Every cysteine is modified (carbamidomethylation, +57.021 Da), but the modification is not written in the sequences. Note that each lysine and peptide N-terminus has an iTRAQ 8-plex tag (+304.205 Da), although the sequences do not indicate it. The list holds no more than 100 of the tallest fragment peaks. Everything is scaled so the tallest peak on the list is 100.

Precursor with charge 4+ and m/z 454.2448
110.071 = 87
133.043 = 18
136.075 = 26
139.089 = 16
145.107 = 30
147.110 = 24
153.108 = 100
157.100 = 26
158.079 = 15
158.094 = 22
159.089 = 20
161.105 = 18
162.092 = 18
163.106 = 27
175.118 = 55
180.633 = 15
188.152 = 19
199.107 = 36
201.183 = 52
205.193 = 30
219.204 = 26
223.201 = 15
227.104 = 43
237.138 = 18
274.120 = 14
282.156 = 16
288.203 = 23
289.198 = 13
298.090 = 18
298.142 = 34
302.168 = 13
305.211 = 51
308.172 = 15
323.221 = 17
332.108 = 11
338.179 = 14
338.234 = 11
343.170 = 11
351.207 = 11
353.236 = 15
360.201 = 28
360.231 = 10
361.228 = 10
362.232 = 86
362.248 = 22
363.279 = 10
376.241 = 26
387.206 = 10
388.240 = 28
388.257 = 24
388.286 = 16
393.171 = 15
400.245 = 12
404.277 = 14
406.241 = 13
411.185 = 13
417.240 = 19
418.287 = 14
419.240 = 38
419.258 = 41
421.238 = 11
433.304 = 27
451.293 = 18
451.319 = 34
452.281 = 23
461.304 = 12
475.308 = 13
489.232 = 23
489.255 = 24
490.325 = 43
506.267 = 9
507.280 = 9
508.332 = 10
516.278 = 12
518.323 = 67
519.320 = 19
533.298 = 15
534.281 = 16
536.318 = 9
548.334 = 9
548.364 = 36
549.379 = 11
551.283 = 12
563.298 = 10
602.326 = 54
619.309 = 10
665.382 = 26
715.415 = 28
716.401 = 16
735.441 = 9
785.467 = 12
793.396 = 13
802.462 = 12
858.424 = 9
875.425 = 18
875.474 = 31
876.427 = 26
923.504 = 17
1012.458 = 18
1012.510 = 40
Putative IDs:
1. TPEAVHCLLEQGR (confidence 95%)
Modified residues: only the fixed ones | Elemental formula: C70[13C]7H128N23[15N]O24S | Calculated mass: 1812.9459 Da | Mass error: +2.3 ppm | Intensity explained: 19% | Organism: Felis catus | Precursor neutral mass: 1812.950 Da
Peak labels:
  110.071 H immonium
  133.043 C(cam) immonium
  158.094 y1-NH3
  175.118 y1
  305.211 intact tag
  343.170 y3-NH3
  360.201 y3
  602.326 y5
  715.415 y6
  802.462 b5
  858.424 y7-NH3
  875.425 y7
  1012.510 y8

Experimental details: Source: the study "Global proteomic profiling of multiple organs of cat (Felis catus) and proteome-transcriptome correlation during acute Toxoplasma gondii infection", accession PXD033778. Sample: Felis catus. The sample: time: 7 days post-infection. Enzymatic digestion was performed using trypsin. Tandem mass spectra were obtained on TripleTOF 5600.